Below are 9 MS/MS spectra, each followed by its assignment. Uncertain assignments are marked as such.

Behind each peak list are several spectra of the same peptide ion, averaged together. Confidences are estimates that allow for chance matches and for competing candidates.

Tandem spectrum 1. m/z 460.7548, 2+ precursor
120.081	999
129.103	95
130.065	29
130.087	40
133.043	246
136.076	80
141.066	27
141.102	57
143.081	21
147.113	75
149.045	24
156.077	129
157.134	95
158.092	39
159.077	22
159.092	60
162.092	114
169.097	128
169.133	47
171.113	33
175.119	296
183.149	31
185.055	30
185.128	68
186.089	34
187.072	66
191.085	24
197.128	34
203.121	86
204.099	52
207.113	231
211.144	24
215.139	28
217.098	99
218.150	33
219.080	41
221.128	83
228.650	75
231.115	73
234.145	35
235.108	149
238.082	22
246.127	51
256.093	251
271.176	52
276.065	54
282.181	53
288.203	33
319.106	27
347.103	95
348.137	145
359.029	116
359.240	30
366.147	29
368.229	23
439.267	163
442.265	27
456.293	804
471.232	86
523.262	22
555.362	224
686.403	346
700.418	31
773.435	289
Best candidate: FSMVPAIR
Estimated confidence: 99%
Source protein: PTS system mannose-specific EIID component (manZ, P69805); Stretches of unproven order: none
Peak annotations: 120.081 immonium F | 456.293 y_4 | 686.403 y_6 | 175.119 y_1 | 773.435 y_7 | 207.113 a_2 | 555.362 y_5 | 439.267 y_4-17 | 235.108 b_2 | 348.137 b_3-18 | 169.097 PA internal | 217.098 b_2-18 | 157.134 AI-28 internal | 203.121 MV-28 internal | 228.650 y_4(2+) | 231.115 MV internal | 185.128 AI internal | 141.102 PA-28 internal | 282.181 PAI internal | 271.176 y_2-17 | 169.133 VP-28 internal | 219.080 SM internal | 158.092 y_1-17 | 197.128 VP internal | 288.203 y_2 | 359.240 y_3 | 366.147 b_3 | 191.085 SM-28 internal

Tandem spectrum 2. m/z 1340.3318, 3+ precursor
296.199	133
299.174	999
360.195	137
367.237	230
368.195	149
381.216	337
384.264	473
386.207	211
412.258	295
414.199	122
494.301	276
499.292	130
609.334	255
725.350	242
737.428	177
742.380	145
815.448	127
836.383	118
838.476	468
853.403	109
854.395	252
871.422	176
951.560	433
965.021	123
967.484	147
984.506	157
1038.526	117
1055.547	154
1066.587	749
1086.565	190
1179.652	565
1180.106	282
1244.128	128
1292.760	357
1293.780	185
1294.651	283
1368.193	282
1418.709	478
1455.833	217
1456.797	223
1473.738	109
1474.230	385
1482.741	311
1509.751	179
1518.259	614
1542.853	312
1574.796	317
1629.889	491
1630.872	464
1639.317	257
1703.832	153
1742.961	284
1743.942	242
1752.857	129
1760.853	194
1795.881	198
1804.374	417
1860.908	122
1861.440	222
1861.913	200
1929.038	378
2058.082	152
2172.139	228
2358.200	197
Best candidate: GGLALSNEELAQTFTEWNEGELSSYLIDITKDIFSK
Estimated confidence: 99%
Stretches of unproven order: G1-A4, G20-E21, F34-K36
Peak annotations: 299.174 b_4 | 1066.587 y_9 | 1518.259 y_26(2+) | 1629.889 y_14 | 1418.709 y_24(2+) | 384.264 a_5 | 838.476 y_7 | 1630.872 y_14 13C | 951.560 y_8 | 1804.374 y_31(2+) | 1474.230 y_25-17(2+) | 1929.038 y_17 | 1292.760 y_11 | 381.216 y_3 | 1574.796 y_27(2+) | 1542.853 y_13 | 1482.741 y_25(2+) | 412.258 b_5 | 1742.961 y_15 | 1294.651 y_22(2+) | 1368.193 y_23(2+) | 494.301 y_4 | 1639.317 y_28(2+) | 609.334 y_5 | 854.395 b_9-17 | 725.350 b_8-17 | 1743.942 y_15 13C | 2172.139 y_19 | 1455.833 y_12 | 386.207 ALSN internal | 1795.881 y_31-17(2+) | 2358.200 y_20 | 1760.853 y_30(2+) | 1086.565 y_19(2+) | 1293.780 y_11 13C | 1509.751 y_26-17(2+) | 737.428 y_6 | 871.422 b_9 | 984.506 b_10 | 1055.547 b_11 | 1703.832 y_29(2+) | 2058.082 y_18 | 967.484 b_10-17 | 742.380 b_8 | 499.292 b_6 | 1244.128 y_21(2+) | 815.448 y_14(2+) | 965.021 y_17(2+) | 1860.908 y_32(2+) | 1038.526 b_11-17 | 1473.738 y_25-18(2+) | 853.403 b_9-18

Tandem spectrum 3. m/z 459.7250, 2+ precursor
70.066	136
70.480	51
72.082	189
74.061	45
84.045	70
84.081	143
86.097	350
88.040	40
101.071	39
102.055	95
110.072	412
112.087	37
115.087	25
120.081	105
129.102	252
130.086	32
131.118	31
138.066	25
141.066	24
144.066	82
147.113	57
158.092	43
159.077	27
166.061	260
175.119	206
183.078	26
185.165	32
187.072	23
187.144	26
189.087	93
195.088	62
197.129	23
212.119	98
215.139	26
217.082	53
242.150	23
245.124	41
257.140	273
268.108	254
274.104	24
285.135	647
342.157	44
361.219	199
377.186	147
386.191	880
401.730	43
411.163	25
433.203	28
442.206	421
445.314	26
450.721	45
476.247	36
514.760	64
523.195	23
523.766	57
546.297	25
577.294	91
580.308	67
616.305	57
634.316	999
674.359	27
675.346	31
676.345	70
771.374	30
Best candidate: FHGTDVSR
Estimated confidence: 99%
Source protein: Sulfate/thiosulfate import ATP-binding protein CysA (cysA, P16676); Stretches of unproven order: V6-S7
Peak annotations: 634.316 y_6 | 386.191 y_7(2+) | 285.135 b_2 | 110.072 immonium H | 257.140 a_2 | 175.119 y_1 | 361.219 y_3 | 72.082 immonium V | 377.186 y_7-18(2+) | 120.081 immonium F | 189.087 TD-28 internal | 577.294 y_5 | 195.088 HG internal | 616.305 y_6-18 | 217.082 TD internal | 74.061 immonium T | 450.721 parent-18(2+) | 342.157 b_3 | 158.092 y_1-17 | 245.124 y_2-17 | 88.040 immonium D | 112.087 immonium R-17 | 476.247 y_4 | 771.374 y_7 | 159.077 GT internal | 411.163 HGTD internal | 141.066 GT-18 internal | 274.104 GTD internal

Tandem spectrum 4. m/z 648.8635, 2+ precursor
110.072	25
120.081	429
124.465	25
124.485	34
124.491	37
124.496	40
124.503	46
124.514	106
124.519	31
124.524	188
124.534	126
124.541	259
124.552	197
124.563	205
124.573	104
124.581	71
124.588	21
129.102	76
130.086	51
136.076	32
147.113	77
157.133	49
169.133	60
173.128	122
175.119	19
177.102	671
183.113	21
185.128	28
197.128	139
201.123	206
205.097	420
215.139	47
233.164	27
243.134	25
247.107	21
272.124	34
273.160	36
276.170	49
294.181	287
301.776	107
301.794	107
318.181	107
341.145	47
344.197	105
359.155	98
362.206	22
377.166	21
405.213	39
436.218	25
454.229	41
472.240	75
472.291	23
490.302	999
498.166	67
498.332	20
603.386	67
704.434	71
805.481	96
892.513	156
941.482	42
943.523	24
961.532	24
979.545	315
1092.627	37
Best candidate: GFISSTTIPVFK
Estimated confidence: 99%
Source protein: Protein TraH (traH, P15069); Stretches of unproven order: G1-F2, P9-V10
Peak annotations: 490.302 y_4 | 177.102 a_2 | 120.081 immonium F | 205.097 b_2 | 979.545 y_9 | 294.181 y_2 | 201.123 IS internal | 892.513 y_8 | 197.128 PV internal | 173.128 IS-28 internal | 318.181 b_3 | 344.197 PVF internal | 805.481 y_7 | 147.113 y_1 | 129.102 y_1-18 | 704.434 y_6 | 603.386 y_5 | 169.133 PV-28 internal | 130.086 y_1-17 | 276.170 y_2-18 | 215.139 TI internal | 405.213 b_4 | 1092.627 y_10 | 961.532 y_9-18 | 472.291 y_4-18 | 183.113 IS-18 internal | 377.166 SSTT internal

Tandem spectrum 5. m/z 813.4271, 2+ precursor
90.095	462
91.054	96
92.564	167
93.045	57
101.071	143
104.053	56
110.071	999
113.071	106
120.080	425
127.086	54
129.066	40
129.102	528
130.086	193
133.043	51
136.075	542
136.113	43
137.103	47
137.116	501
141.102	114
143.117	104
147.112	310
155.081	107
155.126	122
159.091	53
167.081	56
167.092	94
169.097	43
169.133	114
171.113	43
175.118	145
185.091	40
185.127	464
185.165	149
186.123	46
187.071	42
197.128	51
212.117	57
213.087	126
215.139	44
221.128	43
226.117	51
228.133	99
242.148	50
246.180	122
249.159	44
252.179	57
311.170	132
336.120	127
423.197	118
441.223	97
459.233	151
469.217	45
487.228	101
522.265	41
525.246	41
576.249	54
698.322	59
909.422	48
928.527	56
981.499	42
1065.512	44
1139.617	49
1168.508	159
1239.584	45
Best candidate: FTTHPNPNVGCVIVK
Estimated confidence: 99%
Source protein: Riboflavin biosynthesis protein RibD (ribD, P25539); Stretches of unproven order: F1-H4, P5-N6, P7-N8, V9-G10, V12-I13
Peak annotations: 110.071 immonium H | 129.102 y_1-18 | 120.080 immonium F | 147.112 y_1 | 130.086 y_1-17 | 1168.508 b_11 | 459.233 a_4 | 311.170 PNV internal | 246.180 y_2 | 423.197 PNPN internal | 487.228 b_4 | 698.322 b_6 | 928.527 y_9 | 576.249 b_11-17(2+) | 1139.617 y_11 | 909.422 b_8 | 469.217 b_4-18 | 1065.512 b_10 | 221.128 a_2 | 522.265 PNPNV internal

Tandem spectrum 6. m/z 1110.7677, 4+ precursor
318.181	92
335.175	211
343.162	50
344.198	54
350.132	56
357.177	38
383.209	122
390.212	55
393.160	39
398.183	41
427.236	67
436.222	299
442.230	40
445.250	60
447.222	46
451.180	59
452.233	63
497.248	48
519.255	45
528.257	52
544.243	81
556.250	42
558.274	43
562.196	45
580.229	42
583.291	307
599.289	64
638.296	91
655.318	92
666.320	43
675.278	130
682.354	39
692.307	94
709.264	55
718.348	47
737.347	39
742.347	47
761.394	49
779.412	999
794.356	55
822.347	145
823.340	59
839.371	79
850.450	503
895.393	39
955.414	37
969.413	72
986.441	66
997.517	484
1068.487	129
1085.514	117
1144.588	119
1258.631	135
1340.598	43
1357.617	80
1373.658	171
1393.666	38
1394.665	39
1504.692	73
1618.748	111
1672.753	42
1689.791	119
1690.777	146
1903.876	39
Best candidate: GFIENMFFVSANPWVSFTSFDLN(+0.98)VANMDNFFAPVFTMGK
Estimated confidence: 65%
Not ruled out: GFIENMFFVSANPWVSFTSFDLNVAN(+0.98)MDNFFAPVFTMGK, 30%; GFIENMFFVSAN(+0.98)PWVSFTSFDLNVANMDNFFAPVFTMGK, 5%
The fragments leave the site open.
Peak annotations, assuming the first: 779.412 y_7 | 850.450 y_8 | 997.517 y_9 | 583.291 y_5 | 436.222 y_4 | 335.175 y_3 | 1373.658 y_12 | 1690.777 y_15 13C | 822.347 b_7-17 | 1258.631 y_11 | 675.278 b_6-17 | 1068.487 b_9-17 | 383.209 PWV internal | 1689.791 y_15 | 1144.588 y_10 | 1085.514 b_9 | 1618.748 y_14 | 692.307 b_6 | 318.181 b_3 | 544.243 b_5-17 | 1357.617 b_12 | 839.371 b_7 | 1504.692 y_13 | 969.413 b_8-17 | 986.441 b_8 | 445.250 PVFT internal | 823.340 b_7-17 13C | 451.180 TSFD internal | 350.132 SFD internal | 390.212 y_7(2+) | 344.198 PVF internal | 761.394 y_7-18 | 497.248 NPWV internal | 718.348 PWVSFT internal | 447.222 b_4 | 1340.598 b_12-17 | 1672.753 y_15-17 | 398.183 NPW internal | 682.354 y_6 | 393.160 NMF internal | 1903.876 y_17 | 357.177 IEN internal

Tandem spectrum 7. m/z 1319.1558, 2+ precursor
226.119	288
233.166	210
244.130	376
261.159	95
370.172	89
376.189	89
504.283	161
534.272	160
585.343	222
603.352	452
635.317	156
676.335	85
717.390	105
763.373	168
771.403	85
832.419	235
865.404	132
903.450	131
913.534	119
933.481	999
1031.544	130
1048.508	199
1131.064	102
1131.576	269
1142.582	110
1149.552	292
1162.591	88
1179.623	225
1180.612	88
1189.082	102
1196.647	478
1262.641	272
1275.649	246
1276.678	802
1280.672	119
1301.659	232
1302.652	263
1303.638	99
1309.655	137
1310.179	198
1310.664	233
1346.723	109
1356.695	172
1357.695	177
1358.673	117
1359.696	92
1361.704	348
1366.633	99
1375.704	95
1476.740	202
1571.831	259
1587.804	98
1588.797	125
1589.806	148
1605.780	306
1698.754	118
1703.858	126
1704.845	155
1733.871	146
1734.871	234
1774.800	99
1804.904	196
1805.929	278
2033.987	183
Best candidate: FIDKVN(+0.98)DAKEDVLTDGIQTFPDR
Estimated confidence: 99%
Stretches of unproven order: F1-I2, N6-D7, G16-I17, F20-R23
Peak annotations: 933.481 y_8 | 603.352 b_5 | 244.130 DK internal | 1361.704 y_12 | 1605.780 y_14 | 1149.552 y_10 | 1805.929 y_16 13C | 1262.641 y_11 | 1131.576 y_20(2+) | 1734.871 y_15 13C | 1310.664 parent-17(2+) | 585.343 b_5-18 | 233.166 a_2 | 1476.740 y_13 | 1048.508 y_9 | 1804.904 y_16 | 763.373 y_6 | 504.283 b_4 | 534.272 y_4 | 635.317 y_5 | 1704.845 b_15 | 1589.806 b_14 | 1733.871 y_15 | 1189.082 y_21(2+) | 261.159 b_2 | 376.189 b_3 | 370.172 y_3-17

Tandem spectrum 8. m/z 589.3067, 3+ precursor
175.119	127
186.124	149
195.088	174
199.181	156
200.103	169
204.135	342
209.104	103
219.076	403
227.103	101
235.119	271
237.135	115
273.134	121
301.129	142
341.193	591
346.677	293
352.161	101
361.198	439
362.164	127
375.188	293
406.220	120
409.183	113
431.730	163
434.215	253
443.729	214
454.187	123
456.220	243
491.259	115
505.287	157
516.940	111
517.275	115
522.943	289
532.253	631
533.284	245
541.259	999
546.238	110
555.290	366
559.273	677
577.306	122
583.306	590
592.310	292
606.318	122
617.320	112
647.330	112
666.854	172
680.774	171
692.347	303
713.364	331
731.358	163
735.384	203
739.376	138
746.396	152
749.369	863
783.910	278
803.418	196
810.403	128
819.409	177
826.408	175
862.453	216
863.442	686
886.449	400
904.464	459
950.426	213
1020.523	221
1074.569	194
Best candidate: FMLLRNTTPTYSHGK
Estimated confidence: 90%
Stretches of unproven order: F1-L4, R5-P9, T10-S12
Peak annotations: 341.193 y_3 | 583.306 parent-18(3+) | 204.135 y_2 | 713.364 b_12(2+) | 692.347 y_6 | 346.677 y_6(2+) | 735.384 y_13-18(2+) | 1074.569 b_9 | 505.287 b_4 | 186.124 y_2-18 | 810.403 b_14(2+)

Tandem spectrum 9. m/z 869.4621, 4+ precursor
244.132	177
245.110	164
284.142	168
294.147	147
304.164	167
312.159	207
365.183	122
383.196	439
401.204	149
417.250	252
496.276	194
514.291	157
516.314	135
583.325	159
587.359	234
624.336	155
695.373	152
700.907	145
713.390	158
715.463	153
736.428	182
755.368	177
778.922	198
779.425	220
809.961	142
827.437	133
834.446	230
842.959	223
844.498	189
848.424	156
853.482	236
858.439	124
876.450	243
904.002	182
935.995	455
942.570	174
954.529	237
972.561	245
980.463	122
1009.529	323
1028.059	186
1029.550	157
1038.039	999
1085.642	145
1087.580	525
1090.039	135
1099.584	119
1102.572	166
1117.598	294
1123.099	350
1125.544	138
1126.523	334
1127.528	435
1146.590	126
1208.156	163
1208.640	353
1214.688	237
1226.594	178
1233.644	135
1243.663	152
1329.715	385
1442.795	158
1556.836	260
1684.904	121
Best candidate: EVTALGAAYLAGLAVGFWQNLDELQEKAVIER
Estimated confidence: 99%
Source protein: Glycerol kinase (glpK, P0A6F3); Stretches of unproven order: E1-A4, G6-A8, E31-R32
Peak annotations: 1038.039 y_17(2+) | 1087.580 y_18(2+) | 935.995 y_15(2+) | 383.196 b_4-18 | 1329.715 y_11 | 1208.640 y_21(2+) 13C | 1123.099 y_19(2+) | 1009.529 y_16(2+) | 1117.598 b_12 | 1556.836 y_13 | 417.250 y_3 | 972.561 y_8 | 876.450 b_9 | 1214.688 y_10 | 954.529 y_8-18 | 587.359 y_5 | 834.446 y_14-17(2+) | 842.959 y_14(2+) | 779.425 y_13(2+) 13C | 312.159 b_3-18 | 778.922 y_13(2+) | 496.276 b_5-18 | 844.498 y_7 | 304.164 y_2 | 1208.156 y_21(2+) | 1442.795 y_12 | 713.390 b_8 | 514.291 b_5 | 624.336 y_15(3+) | 715.463 y_6 | 695.373 b_8-18 | 1243.663 y_22(2+) | 401.204 b_4 | 1085.642 y_9 | 516.314 y_4 | 858.439 b_9-18 | 1684.904 y_14 | 1099.584 b_12-18

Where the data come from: The sample under study is from Escherichia coli. These are HCD spectra.